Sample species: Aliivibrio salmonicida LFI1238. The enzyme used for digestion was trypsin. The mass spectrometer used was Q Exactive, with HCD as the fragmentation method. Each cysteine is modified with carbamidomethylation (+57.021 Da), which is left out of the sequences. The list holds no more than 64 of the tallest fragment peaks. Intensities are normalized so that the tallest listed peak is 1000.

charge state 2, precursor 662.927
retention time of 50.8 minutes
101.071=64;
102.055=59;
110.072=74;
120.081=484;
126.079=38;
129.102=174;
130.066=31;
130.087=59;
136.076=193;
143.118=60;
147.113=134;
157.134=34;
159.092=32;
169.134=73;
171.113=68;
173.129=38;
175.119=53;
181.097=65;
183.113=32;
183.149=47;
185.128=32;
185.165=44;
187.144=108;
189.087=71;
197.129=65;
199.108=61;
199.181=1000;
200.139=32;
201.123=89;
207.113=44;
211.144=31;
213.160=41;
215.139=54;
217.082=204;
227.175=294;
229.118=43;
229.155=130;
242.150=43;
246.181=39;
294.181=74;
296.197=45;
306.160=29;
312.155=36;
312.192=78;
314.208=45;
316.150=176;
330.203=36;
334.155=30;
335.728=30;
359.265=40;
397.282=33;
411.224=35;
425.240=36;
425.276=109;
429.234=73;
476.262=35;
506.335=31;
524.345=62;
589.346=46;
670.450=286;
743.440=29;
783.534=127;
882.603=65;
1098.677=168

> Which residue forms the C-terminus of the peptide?
Lysine, K.

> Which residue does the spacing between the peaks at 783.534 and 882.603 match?
Gap of 99.069 observed, consistent with residue mass 99.068 for valine (V).

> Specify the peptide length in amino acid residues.
It has 12 residues.

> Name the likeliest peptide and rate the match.
1) LISEVLPTLLVK (confidence 0.99)

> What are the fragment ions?
y1 at 147.11, y2 at 246.18, y3 at 359.27, y6 at 670.45, y6^2 at 335.73, y7 at 783.53, y8 at 882.60, y10 at 1098.68, b2 at 227.18, b3 at 314.21, y1-18 at 129.10, y1-17 at 130.09, y2-17 at 229.16, b3-18 at 296.20, b4-18 at 425.24, a2 at 199.18, internal-PT-28 at 171.11, internal-IS-28 at 173.13, internal-PT-18 at 181.10, internal-IS-18 at 183.11, internal-LP-28 at 183.15, internal-VL-28 at 185.17, internal-TL-28 at 187.14, internal-SE-28 at 189.09, internal-TL-18 at 197.13, internal-PT at 199.11, internal-IS at 201.12, internal-LP at 211.14, internal-VL at 213.16, internal-TL at 215.14, internal-SE at 217.08, internal-EV at 229.12, internal-LPT-18 at 294.18, internal-LPT at 312.19, internal-SEV at 316.15, internal-LPTL at 425.28, internal-ISEV at 429.23, internal-PTLLV at 524.35, imm. E at 102.06

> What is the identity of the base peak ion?
Assignment for m/z 199.181: a2, i.e. the first 2 residues (LI), charge 1+, minus CO.

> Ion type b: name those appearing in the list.
b2 and b3.

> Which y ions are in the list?
y1, y2, y3, y6, y7, y8 and y10.